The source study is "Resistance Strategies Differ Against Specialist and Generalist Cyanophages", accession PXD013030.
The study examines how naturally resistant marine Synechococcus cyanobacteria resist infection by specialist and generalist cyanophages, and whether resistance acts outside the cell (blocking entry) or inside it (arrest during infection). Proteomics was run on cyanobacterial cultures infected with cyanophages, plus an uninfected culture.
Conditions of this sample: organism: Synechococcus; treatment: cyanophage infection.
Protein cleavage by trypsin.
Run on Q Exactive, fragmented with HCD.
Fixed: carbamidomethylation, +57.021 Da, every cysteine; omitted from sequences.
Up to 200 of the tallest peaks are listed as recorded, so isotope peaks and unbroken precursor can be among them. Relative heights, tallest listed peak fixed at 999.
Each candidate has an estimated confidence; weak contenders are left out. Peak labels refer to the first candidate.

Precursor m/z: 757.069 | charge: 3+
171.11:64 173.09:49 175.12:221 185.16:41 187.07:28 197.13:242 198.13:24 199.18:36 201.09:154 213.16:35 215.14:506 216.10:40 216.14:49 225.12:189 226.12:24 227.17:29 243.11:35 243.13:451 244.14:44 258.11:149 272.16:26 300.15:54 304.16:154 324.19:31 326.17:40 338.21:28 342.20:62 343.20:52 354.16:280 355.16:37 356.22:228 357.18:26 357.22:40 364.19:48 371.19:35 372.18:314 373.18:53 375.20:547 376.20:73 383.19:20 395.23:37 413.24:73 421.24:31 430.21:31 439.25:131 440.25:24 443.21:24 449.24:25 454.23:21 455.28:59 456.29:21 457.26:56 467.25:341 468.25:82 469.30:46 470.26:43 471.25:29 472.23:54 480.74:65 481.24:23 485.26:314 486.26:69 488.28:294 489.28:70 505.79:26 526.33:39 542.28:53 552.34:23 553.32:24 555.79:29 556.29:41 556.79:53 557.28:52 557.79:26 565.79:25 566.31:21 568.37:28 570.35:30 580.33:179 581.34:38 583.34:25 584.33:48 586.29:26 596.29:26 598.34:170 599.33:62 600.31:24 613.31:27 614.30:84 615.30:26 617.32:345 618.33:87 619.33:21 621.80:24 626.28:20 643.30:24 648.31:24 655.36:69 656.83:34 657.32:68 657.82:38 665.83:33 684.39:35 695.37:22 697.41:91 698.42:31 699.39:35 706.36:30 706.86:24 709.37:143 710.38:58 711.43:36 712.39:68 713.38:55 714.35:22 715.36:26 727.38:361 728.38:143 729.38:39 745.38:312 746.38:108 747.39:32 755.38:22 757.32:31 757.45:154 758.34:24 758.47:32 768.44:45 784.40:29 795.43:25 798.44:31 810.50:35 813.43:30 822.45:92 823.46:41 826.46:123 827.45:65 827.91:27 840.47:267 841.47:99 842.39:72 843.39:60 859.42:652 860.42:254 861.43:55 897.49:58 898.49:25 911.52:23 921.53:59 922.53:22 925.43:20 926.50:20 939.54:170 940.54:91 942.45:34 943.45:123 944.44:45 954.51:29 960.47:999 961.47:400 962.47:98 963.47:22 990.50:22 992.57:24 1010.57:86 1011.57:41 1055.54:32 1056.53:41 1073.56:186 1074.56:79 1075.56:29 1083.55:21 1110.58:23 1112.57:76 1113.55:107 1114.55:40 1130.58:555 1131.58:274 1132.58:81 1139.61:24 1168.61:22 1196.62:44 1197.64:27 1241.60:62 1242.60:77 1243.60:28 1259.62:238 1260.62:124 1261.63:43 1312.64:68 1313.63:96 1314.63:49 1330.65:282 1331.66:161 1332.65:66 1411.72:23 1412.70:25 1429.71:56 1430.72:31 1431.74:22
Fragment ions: nothing assigned
Rank 1: unassigned
Neutral mass: 2268.185 Da